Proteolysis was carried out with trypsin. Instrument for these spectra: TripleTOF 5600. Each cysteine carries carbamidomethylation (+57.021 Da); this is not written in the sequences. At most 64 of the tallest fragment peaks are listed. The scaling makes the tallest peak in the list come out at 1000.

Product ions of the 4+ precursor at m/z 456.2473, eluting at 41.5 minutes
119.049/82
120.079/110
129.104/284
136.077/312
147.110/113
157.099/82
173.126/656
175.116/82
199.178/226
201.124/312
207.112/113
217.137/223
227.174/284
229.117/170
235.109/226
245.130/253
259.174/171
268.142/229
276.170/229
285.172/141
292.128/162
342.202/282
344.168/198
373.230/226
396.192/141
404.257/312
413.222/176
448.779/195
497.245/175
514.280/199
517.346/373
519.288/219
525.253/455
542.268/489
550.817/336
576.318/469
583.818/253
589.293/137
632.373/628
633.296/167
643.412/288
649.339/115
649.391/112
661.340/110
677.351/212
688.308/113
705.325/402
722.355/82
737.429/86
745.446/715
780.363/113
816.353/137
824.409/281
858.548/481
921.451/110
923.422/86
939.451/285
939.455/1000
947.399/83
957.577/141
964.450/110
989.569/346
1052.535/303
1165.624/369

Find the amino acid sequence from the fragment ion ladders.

The neutral mass is 1820.960 Da for the 4+ precursor at m/z 456.2473.

y series, C-terminal residue first, counted from water plus a proton (19.018):
y1 175.116: +156.098 = R
y2 276.170: +101.054 = T
y3 404.257: +128.087 = K
y4 517.346: +113.089 = L/I
y5 632.373: +115.027 = D
y6 745.446: +113.073 = L/I
y7 858.548: +113.102 = L/I
y8 989.569: +131.021 = M
Spacing between the final y ion and MH+: 832.40 = a stretch that the mass alone does not identify

Stepping through the b ions from the N-terminus, beginning from a proton (1.007):
b2 285.172: +284.165 = a gap that fits Q + R (order open)
b3 413.222: +128.050 = Q
b4 542.268: +129.046 = E
b5 705.325: +163.057 = Y

Given the precursor mass, the b ion at 705.325 and the y ion at 989.569 break bonds that are 128.08 apart: Q

The steps fix [284.165 Da]QEYQMLLDLKTR, where a mass stands for residues that they leave open. I and L are not distinguished.

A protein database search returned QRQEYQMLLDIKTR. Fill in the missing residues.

Gap 284.165 -> QR (284.160)
Peptide mass: 1820.957 Da (calculated).

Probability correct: 99%
Annotation:
mz,ion
175.116,y(1)
276.170,y(2)
404.257,y(3)
517.346,y(4)
259.174,y(4)^2
632.373,y(5)
745.446,y(6)
373.230,y(6)^2
858.548,y(7)
989.569,y(8)
285.172,b(2)
413.222,b(3)
542.268,b(4)
705.325,b(5)
964.450,b(7)
550.817,y(9)-NH3^2
268.142,b(2)-NH3
396.192,b(3)-NH3
688.308,b(5)-NH3
344.168,b(5)-H2O^2
816.353,b(6)-NH3
947.399,b(7)-NH3
199.178,internal LL-CO
201.124,internal LD-CO
217.137,internal ML-CO
227.174,internal LL
229.117,internal LD
245.130,internal ML
292.128,internal YQ
342.202,internal LLD
136.077,Imm-Y